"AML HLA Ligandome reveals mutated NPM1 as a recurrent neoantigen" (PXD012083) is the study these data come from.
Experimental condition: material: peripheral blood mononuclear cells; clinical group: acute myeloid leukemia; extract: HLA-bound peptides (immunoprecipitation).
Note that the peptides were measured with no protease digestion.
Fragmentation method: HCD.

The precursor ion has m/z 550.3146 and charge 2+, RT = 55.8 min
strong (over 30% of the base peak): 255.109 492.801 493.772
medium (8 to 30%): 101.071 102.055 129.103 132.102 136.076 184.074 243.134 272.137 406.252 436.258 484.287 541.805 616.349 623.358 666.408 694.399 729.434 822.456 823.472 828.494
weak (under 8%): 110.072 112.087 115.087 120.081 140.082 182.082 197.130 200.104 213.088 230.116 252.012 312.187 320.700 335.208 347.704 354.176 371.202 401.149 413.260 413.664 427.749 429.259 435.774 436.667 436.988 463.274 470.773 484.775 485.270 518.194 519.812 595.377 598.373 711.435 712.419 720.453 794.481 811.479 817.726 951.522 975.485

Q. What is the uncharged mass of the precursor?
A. 1098.615 Da, obtained as 2 × (m/z − 1.00728).

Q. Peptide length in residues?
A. It contains 9 residues.

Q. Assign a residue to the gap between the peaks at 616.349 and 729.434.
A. Gap: 113.085 | Match: leucine or isoleucine (L/I) | Residue mass: 113.084

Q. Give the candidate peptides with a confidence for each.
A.
  DRVLRAQEI	99%

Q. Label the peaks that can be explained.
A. [(492.801, "y8(2+)"), (255.109, "b2-NH3"), (828.494, "y7"), (623.358, "b5-NH3"), (694.399, "b6-NH3"), (243.134, "y2-H2O"), (822.456, "b7-NH3"), (102.055, "imm. E"), (484.287, "b4"), (541.805, "parent-NH3(2+)"), (132.102, "y1"), (616.349, "y5"), (101.071, "imm. Q"), (729.434, "y6"), (272.137, "b2"), (347.704, "b6-NH3(2+)"), (320.700, "b5(2+)"), (312.187, "b5-NH3(2+)"), (484.775, "b8(2+)"), (354.176, "b3-NH3"), (711.435, "b6"), (200.104, "AQ internal"), (371.202, "b3"), (112.087, "imm. R-NH3"), (811.479, "y7-NH3")]

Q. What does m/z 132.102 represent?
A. The signal at m/z 132.102 is annotated y1: the last residue (I), charge 1+.

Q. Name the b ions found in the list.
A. b2, b3, b4, b5, b6 and b8.

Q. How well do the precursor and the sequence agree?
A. Error in ppm: +0.1 (calculated m/z 550.3146).

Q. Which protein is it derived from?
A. Neuronal pentraxin-2 (NPTX2, P47972), residues 380 to 388.